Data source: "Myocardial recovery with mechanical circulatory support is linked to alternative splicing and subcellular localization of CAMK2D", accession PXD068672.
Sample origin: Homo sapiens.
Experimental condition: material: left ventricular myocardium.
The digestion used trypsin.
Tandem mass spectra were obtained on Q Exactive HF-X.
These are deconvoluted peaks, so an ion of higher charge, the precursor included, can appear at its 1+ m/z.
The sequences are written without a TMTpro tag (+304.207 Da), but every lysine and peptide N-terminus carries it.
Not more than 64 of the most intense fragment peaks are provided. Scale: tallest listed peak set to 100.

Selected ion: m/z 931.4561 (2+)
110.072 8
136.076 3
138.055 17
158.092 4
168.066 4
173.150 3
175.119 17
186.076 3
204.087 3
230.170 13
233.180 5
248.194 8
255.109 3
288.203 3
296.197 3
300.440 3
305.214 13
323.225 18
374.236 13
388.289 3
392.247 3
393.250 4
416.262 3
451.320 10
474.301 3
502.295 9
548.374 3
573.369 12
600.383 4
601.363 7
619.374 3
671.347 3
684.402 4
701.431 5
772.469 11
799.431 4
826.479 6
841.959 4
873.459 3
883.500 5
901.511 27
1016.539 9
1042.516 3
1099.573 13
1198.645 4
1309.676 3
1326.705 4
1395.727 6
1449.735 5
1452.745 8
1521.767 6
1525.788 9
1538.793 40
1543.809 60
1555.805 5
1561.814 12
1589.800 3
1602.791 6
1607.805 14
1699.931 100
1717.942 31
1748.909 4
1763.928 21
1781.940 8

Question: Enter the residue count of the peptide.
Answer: Residue count: 13.

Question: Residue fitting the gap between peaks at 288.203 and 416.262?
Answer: They sit 128.059 apart, and that matches glutamine (Q) (residue mass 128.059).

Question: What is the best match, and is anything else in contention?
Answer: S[Phospho]QVM[Oxidation]DEATALQLR
Probability: 99%

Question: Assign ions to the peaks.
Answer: 158.092 (y1-17) | 175.119 (y1) | 288.203 (y2) | 305.214 (tag ion) | 416.262 (y3) | 502.295 (b2-98) | 600.383 (y5) | 601.363 (b3-98) | 671.347 (a3) | 684.402 (y6-17) | 701.431 (y6) | 772.469 (y7) | 883.500 (y8-18) | 901.511 (y8) | 1016.539 (y9) | 1099.573 (y10-64) | 1198.645 (y11-64) | 1326.705 (y12-64)

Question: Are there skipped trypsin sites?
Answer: No missed cleavages.